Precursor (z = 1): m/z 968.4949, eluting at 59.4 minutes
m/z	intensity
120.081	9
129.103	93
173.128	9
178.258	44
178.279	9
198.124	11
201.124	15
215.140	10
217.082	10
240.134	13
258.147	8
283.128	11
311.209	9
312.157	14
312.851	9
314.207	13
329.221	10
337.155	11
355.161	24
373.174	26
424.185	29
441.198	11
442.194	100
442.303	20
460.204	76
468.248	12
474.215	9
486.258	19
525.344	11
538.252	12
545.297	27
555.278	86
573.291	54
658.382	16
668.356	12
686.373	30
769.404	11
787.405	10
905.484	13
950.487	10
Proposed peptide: DEKSIITY
ID confidence: 98%
Modifications: none | Error: +1.4 ppm | Share of listed intensity explained: 63% | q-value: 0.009 | Observed mass: 967.488 Da | Order not shown by the fragments: D1-K3
Identified fragments: 173.128 internal-SI-CO, 201.124 internal-SI, 215.140 internal-IT, 217.082 a2, 240.134 internal-EK-H2O, 258.147 internal-EK, 283.128 y2, 311.209 internal-KSI-H2O, 314.207 internal-SII, 329.221 internal-KSI, 373.174 b3, 442.194 b4-H2O, 442.303 internal-KSII, 460.204 b4, 545.297 a5, 555.278 b5-H2O, 573.291 b5, 658.382 a6, 668.356 b6-H2O, 686.373 b6, 769.404 b7-H2O, 787.405 b7, 950.487 prec-H2O

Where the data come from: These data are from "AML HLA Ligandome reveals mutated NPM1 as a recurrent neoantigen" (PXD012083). In terms of species, the sample is from Homo sapiens. Recorded for this sample: clinical group: acute myeloid leukemia; extract: HLA-bound peptides (immunoprecipitation). Take into account that no protease digestion was applied to these peptides. The technique used to fragment the peptides was HCD.